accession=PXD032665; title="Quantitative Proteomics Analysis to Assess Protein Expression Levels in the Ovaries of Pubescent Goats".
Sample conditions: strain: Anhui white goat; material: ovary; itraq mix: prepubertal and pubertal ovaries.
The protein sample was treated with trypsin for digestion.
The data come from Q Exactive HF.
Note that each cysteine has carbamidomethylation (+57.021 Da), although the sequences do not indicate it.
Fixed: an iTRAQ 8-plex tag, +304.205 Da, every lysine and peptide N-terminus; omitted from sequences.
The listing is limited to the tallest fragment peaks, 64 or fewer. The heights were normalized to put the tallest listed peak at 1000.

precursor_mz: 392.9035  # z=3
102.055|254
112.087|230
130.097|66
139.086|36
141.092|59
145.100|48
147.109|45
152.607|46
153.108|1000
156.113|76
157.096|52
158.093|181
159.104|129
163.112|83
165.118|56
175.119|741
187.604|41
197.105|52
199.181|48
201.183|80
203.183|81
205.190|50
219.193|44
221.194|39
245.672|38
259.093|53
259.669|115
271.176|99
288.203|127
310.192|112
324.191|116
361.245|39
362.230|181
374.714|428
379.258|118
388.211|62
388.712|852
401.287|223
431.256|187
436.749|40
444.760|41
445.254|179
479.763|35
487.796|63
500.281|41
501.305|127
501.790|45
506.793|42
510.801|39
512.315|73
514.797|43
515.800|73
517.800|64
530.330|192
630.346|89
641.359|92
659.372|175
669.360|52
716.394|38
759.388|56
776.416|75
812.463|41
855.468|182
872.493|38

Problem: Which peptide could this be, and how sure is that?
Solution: GREELLR
Match confidence: 99%

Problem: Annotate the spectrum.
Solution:
| m/z | ion |
|---|---|
| 175.119 | y1 |
| 288.203 | y2 |
| 401.287 | y3 |
| 530.330 | y4 |
| 659.372 | y5 |
| 362.230 | b1 |
| 259.669 | b2 2+ |
| 324.191 | b3 2+ |
| 776.416 | b4 |
| 388.712 | b4 2+ |
| 445.254 | b5 2+ |
| 501.790 | b6 2+ |
| 158.093 | y1-NH3 |
| 271.176 | y2-NH3 |
| 512.315 | y4-H2O |
| 641.359 | y5-H2O |
| 501.305 | b2-NH3 |
| 630.346 | b3-NH3 |
| 759.388 | b4-NH3 |
| 872.493 | b5-NH3 |
| 436.749 | b5-NH3 2+ |
| 259.093 | internal-EE |
| 102.055 | immonium E |
| 112.087 | immonium R-NH3 |

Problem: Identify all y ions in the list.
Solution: y1, y2, y3, y4 and y5.